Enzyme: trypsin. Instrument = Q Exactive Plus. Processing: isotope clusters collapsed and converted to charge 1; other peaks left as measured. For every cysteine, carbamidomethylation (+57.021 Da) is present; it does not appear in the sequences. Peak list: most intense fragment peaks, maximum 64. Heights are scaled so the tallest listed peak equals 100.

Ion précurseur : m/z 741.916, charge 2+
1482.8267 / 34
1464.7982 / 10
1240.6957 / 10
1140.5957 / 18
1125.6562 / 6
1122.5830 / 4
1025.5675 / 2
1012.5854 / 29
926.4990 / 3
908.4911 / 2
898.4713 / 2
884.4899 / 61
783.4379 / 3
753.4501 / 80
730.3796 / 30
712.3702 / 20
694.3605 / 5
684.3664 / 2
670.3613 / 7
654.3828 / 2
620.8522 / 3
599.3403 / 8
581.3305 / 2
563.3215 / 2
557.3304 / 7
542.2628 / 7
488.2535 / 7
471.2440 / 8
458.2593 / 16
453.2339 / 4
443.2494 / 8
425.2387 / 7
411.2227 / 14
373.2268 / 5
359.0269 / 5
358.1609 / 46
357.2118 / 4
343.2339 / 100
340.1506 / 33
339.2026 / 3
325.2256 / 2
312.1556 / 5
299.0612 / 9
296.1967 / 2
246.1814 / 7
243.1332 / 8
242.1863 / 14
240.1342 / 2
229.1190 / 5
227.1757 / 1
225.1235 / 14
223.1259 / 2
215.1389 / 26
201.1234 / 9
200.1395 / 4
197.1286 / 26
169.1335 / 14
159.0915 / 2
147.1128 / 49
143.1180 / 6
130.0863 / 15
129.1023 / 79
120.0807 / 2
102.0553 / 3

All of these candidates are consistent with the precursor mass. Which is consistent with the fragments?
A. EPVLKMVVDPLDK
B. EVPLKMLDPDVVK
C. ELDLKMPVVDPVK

C = ELDLKMPVVDPVK. Compare the matched b and y ions: 1 for A, 5 for B and 18 for C.

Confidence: secure, 99%
Peak identities: 147.1128 y1, 246.1814 y2, 343.2339 y3, 458.2593 y4, 557.3304 y5, 753.4501 y7, 884.4899 y8, 1012.5854 y9, 1240.6957 y11, 620.8522 y11 2+, 243.1332 b2, 358.1609 b3, 471.2440 b4, 599.3403 b5, 730.3796 b6, 926.4990 b8, 1025.5675 b9, 1140.5957 b10, 129.1023 y1-H2O, 130.0863 y1-NH3, 325.2256 y3-H2O, 225.1235 b2-H2O, 340.1506 b3-H2O, 453.2339 b4-H2O, 581.3305 b5-H2O, 712.3702 b6-H2O, 908.4911 b8-H2O, 1122.5830 b10-H2O, 102.0553 a1, 215.1389 a2, 443.2494 a4, 1482.8267 p, 169.1335 internal-PV-CO, 197.1286 internal-PV, 201.1234 internal-LD-CO, 229.1190 internal-LD, 242.1863 internal-LK, 296.1967 internal-PVV, 312.1556 internal-VDP, 357.2118 internal-DLK, 373.2268 internal-LKM, 411.2227 internal-PVVD, 488.2535 internal-DLKM